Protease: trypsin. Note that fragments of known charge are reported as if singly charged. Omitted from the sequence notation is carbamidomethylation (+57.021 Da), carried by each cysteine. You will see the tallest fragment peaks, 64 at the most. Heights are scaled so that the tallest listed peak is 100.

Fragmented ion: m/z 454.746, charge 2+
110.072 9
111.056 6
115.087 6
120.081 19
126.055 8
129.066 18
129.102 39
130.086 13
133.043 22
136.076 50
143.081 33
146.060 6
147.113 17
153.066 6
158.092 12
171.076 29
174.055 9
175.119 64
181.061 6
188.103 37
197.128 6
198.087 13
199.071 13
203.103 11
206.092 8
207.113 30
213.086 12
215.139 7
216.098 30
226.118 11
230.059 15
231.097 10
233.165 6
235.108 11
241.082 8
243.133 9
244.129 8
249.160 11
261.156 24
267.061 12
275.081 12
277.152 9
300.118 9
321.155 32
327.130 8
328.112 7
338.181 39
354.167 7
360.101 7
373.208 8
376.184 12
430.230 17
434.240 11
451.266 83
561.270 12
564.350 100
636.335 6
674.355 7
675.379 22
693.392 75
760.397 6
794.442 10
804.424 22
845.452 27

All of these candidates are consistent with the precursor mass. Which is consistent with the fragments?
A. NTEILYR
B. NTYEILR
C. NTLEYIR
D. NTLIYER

Answer: A (NTEILYR).

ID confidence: high
Assignments: 136.076 imm. Y, 158.092 y1-NH3, 175.119 y1, 188.103 a2, 198.087 b2-H2O, 199.071 b2-NH3, 203.103 TE-CO internal, 213.086 TE-H2O internal, 215.139 EI-CO internal, 216.098 b2, 231.097 TE internal, 243.133 EI internal, 249.160 LY-CO internal, 277.152 LY internal, 321.155 y2-NH3, 327.130 b3-H2O, 328.112 b3-NH3, 338.181 y2, 434.240 y3-NH3, 451.266 y3, 564.350 y4, 675.379 y5-H2O, 693.392 y5, 794.442 y6